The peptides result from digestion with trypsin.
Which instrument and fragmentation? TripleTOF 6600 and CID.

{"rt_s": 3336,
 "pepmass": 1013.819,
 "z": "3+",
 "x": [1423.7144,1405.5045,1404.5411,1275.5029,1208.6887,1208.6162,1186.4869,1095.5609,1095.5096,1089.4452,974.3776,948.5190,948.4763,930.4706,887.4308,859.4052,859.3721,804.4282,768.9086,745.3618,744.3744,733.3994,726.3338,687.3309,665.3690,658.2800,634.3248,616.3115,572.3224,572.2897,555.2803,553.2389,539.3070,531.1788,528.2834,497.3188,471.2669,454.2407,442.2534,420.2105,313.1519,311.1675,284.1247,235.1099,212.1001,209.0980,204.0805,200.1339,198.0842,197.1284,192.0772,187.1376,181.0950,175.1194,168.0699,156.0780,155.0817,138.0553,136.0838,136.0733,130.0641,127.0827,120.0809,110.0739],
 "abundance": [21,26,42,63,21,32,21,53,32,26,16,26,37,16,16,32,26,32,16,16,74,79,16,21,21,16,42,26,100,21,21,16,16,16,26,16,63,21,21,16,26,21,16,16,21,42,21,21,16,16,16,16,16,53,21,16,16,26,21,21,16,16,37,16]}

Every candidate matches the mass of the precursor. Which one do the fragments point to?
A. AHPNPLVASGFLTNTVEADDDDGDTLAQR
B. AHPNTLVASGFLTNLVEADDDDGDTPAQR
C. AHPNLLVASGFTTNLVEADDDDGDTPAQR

The answer is B.

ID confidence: 99%
Peak assignments:
* 110.0739 = imm. H
* 120.0809 = imm. F
* 175.1194 = y1
* 313.1519 = internal PNT
* 454.2407 = y4-NH3
* 471.2669 = y4
* 555.2803 = y5-NH3
* 572.3224 = y5
* 616.3115 = b6-H2O
* 634.3248 = b6
* 687.3309 = y6
* 733.3994 = b7
* 744.3744 = y7
* 768.9086 = b15 2+
* 804.4282 = b8
* 859.4052 = y8
* 930.4706 = b10-H2O
* 948.4763 = b10
* 1089.4452 = y10
* 1095.5609 = b11
* 1275.5029 = y12
* 1404.5411 = y13
* 1423.7144 = b14